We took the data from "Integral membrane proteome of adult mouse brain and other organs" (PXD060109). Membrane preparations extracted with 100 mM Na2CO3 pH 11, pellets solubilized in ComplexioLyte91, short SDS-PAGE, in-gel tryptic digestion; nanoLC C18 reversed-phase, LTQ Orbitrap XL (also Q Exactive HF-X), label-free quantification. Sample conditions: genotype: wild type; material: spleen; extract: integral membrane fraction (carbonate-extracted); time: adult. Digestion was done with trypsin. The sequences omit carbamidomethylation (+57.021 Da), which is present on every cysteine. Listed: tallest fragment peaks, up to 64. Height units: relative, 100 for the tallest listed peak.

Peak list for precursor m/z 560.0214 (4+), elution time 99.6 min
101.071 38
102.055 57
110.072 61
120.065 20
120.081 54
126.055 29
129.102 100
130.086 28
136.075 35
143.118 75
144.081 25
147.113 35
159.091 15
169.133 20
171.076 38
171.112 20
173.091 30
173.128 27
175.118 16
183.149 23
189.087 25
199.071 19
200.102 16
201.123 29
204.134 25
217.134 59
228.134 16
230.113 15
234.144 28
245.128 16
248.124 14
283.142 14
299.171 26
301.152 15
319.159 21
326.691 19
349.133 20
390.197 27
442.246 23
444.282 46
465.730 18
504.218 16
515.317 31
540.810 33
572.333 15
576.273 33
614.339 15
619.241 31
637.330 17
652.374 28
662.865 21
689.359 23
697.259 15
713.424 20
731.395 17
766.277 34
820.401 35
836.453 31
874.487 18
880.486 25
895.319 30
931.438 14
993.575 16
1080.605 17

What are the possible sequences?
ESPAHDM[Oxidation]EPFSIDLHAPLSK
P(correct): 99%

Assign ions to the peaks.
102.055 (a1), 110.072 (immonium H), 120.081 (immonium F), 129.102 (y1-H2O), 130.086 (y1-NH3), 147.113 (y1), 189.087 (a2), 199.071 (b2-H2O), 234.144 (y2), 326.691 (y6²⁺), 442.246 (y12³⁺), 444.282 (y4), 504.218 (b5-H2O), 515.317 (y5), 540.810 (y10²⁺), 614.339 (y11²⁺), 619.241 (b6-H2O), 652.374 (y6), 662.865 (y12²⁺), 697.259 (int PAHDM[Oxidation]E), 766.277 (b7-H2O), 880.486 (y8), 895.319 (b8-H2O), 993.575 (y9), 1080.605 (y10)

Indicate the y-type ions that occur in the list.
y1, y2, y4, y5, y6, y8, y9, y10, y11 and y12.

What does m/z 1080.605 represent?
m/z: 1080.605 | Ion: y10 | Description: the last 10 residues (SIDLHAPLSK), charge 1+

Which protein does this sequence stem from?
Endosomal/lysosomal proton channel TMEM175 (Tmem175, Q9CXY1), residues 236 to 255.

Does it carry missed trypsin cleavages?
Zero missed sites.